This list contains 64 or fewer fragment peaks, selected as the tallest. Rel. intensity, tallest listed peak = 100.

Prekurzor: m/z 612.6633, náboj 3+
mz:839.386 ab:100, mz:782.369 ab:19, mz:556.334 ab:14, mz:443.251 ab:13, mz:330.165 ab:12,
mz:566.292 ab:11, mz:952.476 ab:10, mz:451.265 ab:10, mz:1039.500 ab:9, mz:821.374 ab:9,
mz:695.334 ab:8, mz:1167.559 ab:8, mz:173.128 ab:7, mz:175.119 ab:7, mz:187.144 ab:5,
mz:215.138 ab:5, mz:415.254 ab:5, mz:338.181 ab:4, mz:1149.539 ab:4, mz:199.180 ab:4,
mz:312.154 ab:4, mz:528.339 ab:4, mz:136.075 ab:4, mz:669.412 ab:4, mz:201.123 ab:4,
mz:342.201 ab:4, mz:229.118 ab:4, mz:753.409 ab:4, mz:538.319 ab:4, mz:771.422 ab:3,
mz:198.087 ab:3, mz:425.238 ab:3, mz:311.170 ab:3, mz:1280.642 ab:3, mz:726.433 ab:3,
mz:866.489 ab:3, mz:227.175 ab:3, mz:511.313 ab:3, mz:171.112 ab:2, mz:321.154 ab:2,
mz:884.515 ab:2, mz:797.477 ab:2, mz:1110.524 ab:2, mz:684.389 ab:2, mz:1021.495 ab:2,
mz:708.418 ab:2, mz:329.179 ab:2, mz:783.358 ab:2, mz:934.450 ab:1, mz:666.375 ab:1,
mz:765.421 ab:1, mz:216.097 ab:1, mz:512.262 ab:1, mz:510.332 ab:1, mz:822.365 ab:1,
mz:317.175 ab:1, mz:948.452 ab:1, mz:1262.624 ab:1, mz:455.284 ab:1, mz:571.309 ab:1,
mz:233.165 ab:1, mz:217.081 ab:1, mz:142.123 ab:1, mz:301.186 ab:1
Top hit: LTDLIIGASIGSEDLYR
How sure: 0.99
Alternatives: none close
Chemical formula: C81H134N20O28 | Explained intensity: 92% | Protein match: Glucan 1,3-beta-glucosidase (SMACR_08936, A0A8S8ZNZ9) | Measured neutral mass: 1834.968 Da | Order not shown by the fragments: L1-T2
Fragment assignments:
y1 175.119
y2 338.181
y3 451.265
y4 566.292
y5 695.334
y6 782.369
y7 839.386
y8 952.476
y9 1039.500
y10 1110.524
y11 1167.559
y12 1280.642
b2 215.138
b3 330.165
b4 443.251
b5 556.334
b6 669.412
b7 726.433
b8 797.477
b9 884.515
y2-NH3 321.154
y7-H2O 821.374
y7-NH3 822.365
y8-H2O 934.450
y9-H2O 1021.495
y11-H2O 1149.539
y12-H2O 1262.624
b3-H2O 312.154
b4-H2O 425.238
b5-H2O 538.319
b7-H2O 708.418
b9-H2O 866.489
a2 187.144
a4 415.254
a5 528.339
internal IG 171.112
internal SI-CO 173.128
internal GAS-H2O 198.087
internal LI-CO 199.180
internal SI 201.123
internal GAS 216.097
internal TD 217.081
internal LI 227.175
internal DL 229.118
internal IGAS 329.179
internal DLI 342.201
internal DLII 455.284
imm. Y 136.075

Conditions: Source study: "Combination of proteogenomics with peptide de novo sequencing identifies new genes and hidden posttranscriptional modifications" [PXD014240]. Origin (species): Sordaria macrospora. The sample: strain: R19027 (wild type); genotype: wild type; genome: PRJNA391581; material: mycelium; time: 7 days; medium: BMM liquid medium; method: trypsin digestion, pH 8. The sample was digested using trypsin.